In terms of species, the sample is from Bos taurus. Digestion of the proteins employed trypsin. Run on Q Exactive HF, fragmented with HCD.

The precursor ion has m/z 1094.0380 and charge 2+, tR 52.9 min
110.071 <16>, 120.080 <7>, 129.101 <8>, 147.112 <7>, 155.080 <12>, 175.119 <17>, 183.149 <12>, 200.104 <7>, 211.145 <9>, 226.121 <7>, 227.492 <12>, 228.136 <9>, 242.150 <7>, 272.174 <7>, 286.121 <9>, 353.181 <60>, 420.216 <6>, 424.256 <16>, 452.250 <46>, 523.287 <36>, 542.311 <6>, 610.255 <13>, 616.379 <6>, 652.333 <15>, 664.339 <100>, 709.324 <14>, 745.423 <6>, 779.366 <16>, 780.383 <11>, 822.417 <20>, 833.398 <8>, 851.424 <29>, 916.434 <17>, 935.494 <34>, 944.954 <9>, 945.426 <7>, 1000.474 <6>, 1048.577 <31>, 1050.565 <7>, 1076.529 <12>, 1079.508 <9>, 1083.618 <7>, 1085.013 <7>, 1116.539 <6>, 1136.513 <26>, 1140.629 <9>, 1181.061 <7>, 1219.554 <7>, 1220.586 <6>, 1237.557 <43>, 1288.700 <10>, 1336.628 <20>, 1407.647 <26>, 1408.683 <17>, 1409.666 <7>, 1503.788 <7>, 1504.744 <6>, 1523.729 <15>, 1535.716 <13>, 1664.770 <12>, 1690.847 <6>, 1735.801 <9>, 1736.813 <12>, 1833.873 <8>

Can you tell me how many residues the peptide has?
It contains 20 residues.

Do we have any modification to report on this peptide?
Yes, report cyclisation to pyroglutamate on the N-terminus.

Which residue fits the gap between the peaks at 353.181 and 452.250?
The spacing of 99.069 matches valine (V), whose residue mass is 99.068.

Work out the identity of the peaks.
y1 at 175.119, y4 at 420.216, y6 at 664.339, y7 at 779.366, y8 at 916.434, y10 at 1136.513, y11 at 1237.557, y12 at 1336.628, y13 at 1407.647, y14 at 1535.716, y15 at 1664.770, y16 at 1735.801, b3 at 353.181, b4 at 452.250, b5 at 523.287, b6 at 652.333, b7 at 780.383, b8 at 851.424, b13 at 1408.683, b14 at 1523.729, y11-H2O at 1219.554, a4 at 424.256, precursor-H2O++ at 1085.013, int. QA at 200.104, int. QV at 228.136, int. LQ at 242.150, imm. H at 110.071, imm. F at 120.080, y16 iso1 at 1736.813

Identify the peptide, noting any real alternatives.
1. (-17.03)-QLQVAEQAVTGYHDPFSGTR	90%

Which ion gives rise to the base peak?
The ion observed at m/z 664.339 is y6. It represents the last 6 residues (PFSGTR), charge 1+.

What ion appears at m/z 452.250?
At m/z 452.250 the ion is b4, which denotes the first 4 residues (QLQV), charge 1+.

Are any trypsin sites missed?
It has none.